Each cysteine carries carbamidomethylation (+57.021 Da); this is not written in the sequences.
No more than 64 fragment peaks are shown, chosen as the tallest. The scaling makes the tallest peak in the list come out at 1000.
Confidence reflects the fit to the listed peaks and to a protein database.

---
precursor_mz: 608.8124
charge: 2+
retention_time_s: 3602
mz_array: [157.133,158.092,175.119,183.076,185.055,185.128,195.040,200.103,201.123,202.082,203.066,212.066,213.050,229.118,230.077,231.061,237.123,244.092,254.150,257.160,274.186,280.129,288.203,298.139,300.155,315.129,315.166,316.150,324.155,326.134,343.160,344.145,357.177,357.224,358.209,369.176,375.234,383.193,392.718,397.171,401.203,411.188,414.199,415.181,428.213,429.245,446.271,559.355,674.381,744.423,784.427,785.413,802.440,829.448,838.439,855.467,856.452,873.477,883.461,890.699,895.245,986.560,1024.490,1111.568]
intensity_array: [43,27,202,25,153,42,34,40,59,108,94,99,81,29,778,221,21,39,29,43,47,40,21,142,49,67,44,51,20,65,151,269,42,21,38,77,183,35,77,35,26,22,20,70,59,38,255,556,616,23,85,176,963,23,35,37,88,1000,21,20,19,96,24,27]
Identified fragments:
y1 +R: 175.119
y2 +V: 274.186
y3 +T: 375.234
y4 +A: 446.271
y5 +L: 559.355
y6 +D: 674.381
y7 +Q: 802.440
y8 +A: 873.477
y9 +L: 986.560
b2 +DN[Deamidated]: 231.061
b3 +L: 344.145
b4 +A: 415.181
y1-17: 158.092
y2-17: 257.160
y3-18: 357.224
y3-17: 358.209
y4-17: 429.245
y7-18: 784.427
y7-17: 785.413
y7-18^2: 392.718
y8-18: 855.467
y8-17: 856.452
b2-18: 213.050
b3-18: 326.134
b4-18: 397.171
b10-18: 1024.490
a2: 203.066
a3: 316.150
internal-LA-28: 157.133
internal-LA: 185.128
internal-AQ: 200.103
internal-TV: 201.123
internal-N[Deamidated]L: 229.118
internal-QD: 244.092
internal-N[Deamidated]LA: 300.155
internal-AQD: 315.129
internal-QDL: 357.177
internal-DLAT: 401.203
internal-N[Deamidated]LAQ: 428.213
Best match: DN[Deamidated]LAQDLATVR, secure
PTMs: deamidation on N2
Theoretical neutral mass: 1215.6095 Da
Matched intensity: 75%
Cleavages seen: 9 of 10
Protein match: Glial fibrillary acidic protein (GFAP, P14136)
Residues: 142-152
Organism: Homo sapiens

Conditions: The sample under study is from Homo sapiens. The sample: clinical group: histologically normal; time: adult; material: spinal cord; extract: basic reversed-phase peptide fractionation; method: basic reversed-phase fractionation, LTQ Orbitrap Elite; fraction: 24. The proteins were cleaved with trypsin. The fragments were produced by HCD.